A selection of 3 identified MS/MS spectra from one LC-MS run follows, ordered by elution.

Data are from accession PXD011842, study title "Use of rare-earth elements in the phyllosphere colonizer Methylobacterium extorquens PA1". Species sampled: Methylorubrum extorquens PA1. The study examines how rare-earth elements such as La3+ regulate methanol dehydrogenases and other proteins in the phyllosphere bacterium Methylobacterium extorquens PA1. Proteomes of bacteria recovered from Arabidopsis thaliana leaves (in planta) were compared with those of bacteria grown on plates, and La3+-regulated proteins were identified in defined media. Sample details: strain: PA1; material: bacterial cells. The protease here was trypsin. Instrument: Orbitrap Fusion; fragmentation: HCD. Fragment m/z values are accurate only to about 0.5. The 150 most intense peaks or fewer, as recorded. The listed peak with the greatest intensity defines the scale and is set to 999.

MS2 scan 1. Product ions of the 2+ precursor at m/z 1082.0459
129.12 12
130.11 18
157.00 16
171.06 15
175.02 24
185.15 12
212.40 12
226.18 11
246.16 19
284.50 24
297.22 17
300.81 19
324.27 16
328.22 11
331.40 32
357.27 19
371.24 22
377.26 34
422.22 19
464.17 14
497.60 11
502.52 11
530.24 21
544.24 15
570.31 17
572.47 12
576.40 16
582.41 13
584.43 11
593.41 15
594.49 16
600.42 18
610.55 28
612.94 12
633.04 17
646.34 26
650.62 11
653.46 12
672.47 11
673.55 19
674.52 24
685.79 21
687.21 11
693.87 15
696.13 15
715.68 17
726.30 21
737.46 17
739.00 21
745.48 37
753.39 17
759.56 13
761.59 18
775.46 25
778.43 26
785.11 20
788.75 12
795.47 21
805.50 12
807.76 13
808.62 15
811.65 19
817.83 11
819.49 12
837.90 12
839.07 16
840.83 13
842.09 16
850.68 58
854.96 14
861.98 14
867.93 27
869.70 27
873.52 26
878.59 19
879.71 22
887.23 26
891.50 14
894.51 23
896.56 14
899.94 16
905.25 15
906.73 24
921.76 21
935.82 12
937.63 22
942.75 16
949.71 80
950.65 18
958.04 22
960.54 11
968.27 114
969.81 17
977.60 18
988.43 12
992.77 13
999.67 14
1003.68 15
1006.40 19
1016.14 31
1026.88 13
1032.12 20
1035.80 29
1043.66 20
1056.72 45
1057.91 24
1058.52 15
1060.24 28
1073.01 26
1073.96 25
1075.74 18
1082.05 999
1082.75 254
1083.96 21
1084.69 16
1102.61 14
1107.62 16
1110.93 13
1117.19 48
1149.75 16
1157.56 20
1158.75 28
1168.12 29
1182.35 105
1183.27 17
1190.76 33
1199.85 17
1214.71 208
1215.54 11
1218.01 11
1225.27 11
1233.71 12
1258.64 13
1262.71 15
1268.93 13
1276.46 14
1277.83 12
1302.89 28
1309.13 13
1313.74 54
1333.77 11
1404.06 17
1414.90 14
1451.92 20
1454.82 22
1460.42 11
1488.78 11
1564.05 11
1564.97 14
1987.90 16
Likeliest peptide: LDGQWLHVGTPEAIEAAEAR
Match confidence: confident, 99%
Chemical formula: C95H147N27O31
Precursor mass error: +0.7 ppm
Cleavages seen: 12 of 19
Assignments: y_1 = 175.02, y_2 = 246.16, y_3-H2O = 357.27, a_5 = 572.47, b_5-H2O = 582.41, b_5 = 600.42, y_6 = 646.34, y_14^2 = 726.30, y_7 = 759.56, b_7 = 850.68, a_8 = 921.76, b_8 = 949.71, b_8 13C = 950.65, y_18^2 = 968.27, b_9 = 1006.40, y_10 = 1056.72, y_10 13C = 1057.91, precursor-H2O^2 = 1073.01, b_10 = 1107.62, y_11 = 1157.56, y_12 = 1214.71, y_12 13C = 1215.54, y_13 = 1313.74, b_12 = 1333.77, y_15 = 1564.05

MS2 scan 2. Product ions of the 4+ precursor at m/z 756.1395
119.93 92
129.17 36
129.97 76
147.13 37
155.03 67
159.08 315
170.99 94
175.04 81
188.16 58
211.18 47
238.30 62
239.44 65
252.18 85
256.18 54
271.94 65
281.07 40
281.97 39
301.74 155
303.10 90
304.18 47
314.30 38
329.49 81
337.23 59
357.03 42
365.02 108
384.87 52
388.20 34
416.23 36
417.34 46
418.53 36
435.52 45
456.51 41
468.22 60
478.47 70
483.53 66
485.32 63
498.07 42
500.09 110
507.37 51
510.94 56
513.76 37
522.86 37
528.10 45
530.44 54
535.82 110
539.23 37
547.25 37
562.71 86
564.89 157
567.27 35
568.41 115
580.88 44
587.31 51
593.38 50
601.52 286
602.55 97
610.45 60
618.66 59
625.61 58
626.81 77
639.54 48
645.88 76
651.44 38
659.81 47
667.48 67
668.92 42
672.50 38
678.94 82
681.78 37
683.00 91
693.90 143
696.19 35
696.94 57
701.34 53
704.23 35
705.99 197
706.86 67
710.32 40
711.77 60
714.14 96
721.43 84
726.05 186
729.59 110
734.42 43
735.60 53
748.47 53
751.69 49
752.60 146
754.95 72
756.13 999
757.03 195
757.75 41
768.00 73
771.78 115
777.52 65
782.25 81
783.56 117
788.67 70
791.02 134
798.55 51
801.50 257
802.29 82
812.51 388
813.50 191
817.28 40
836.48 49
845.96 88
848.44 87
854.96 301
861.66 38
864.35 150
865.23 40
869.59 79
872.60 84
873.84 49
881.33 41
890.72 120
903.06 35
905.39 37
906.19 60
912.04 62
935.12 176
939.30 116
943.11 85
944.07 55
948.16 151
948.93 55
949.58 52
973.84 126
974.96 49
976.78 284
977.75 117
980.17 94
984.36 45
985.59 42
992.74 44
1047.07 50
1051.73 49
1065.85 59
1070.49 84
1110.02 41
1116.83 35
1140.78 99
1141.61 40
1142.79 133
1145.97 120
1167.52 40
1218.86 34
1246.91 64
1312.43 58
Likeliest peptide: AWADRPDPPRPYAAGSWGPTASIALIER
Match confidence: confident, 99%
Chemical formula: C137H205N39O39
Precursor mass error: +1.1 ppm
Cleavages seen: 11 of 27
Protein match: Glucose-6-phosphate 1-dehydrogenase (zwf, A0AAX3WGV1)
Position in protein: 455-482
Assignments: Imm-W = 159.08, y_3 = 417.34, y_4 = 530.44, y_5 = 601.52, y_5 13C = 602.55, y_14^2 = 729.59, y_7 = 801.50, b_7 = 812.51, b_7 13C = 813.50, b_16^2 = 854.96, y_8 = 872.60, b_17^2 = 948.16, y_9 = 973.84, y_9 13C = 974.96, b_18^2 = 976.78, b_24^2 = 1246.91

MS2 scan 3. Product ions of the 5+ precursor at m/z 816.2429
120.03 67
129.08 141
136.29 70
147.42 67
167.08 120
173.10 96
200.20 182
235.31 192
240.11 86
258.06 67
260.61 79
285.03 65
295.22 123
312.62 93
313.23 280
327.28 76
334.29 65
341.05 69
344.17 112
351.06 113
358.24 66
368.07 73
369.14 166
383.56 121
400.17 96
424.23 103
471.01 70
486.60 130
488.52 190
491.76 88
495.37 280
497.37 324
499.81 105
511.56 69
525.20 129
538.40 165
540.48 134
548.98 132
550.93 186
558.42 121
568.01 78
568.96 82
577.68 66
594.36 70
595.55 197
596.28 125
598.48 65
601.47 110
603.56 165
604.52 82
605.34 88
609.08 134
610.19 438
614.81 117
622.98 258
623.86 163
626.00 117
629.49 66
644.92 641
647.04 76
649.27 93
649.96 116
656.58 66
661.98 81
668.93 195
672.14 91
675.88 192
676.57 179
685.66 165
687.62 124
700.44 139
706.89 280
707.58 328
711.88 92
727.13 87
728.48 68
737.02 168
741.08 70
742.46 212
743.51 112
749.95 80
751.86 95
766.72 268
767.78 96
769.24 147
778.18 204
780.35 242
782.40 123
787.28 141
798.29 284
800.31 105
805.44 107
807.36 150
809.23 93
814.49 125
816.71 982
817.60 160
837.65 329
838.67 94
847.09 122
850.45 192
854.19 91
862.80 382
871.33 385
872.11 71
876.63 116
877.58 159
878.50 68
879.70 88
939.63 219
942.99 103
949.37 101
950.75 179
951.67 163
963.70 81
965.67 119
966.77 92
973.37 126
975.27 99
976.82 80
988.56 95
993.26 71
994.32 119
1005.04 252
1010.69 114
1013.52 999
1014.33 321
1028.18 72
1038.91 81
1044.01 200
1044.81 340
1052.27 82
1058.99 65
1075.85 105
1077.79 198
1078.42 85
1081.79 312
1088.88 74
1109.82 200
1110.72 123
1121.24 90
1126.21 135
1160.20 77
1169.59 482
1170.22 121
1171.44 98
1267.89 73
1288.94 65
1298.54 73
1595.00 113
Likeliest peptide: NKDKPTNVLSFPAAEQPSQPGLARPLGDVVLAYDTLVR
Match confidence: probable, 90%
Chemical formula: C182H294N50O56
Precursor mass error: +2.1 ppm
Cleavages seen: 12 of 37
Protein match: Endoribonuclease YbeY (ybeY, A0AAX3WBS8)
Position in protein: 66-103
Assignments: Imm-Y = 136.29, b_3 = 358.24, b_4 = 486.60, y_4 = 488.52, y_5 = 603.56, y_5 13C = 604.52, b_11^2 = 622.98, a_6 = 656.58, b_15^2 = 807.36, y_7 = 837.65, y_7 13C = 838.67, b_16^2 = 871.33, b_8-H2O or y_16^2 = 879.70, y_8 = 950.75, b_9 = 1010.69, y_19^2 = 1013.52, b_20^2 = 1075.85, y_22^2 = 1169.59, y_24-H2O^2 = 1288.94, b_15-H2O = 1595.00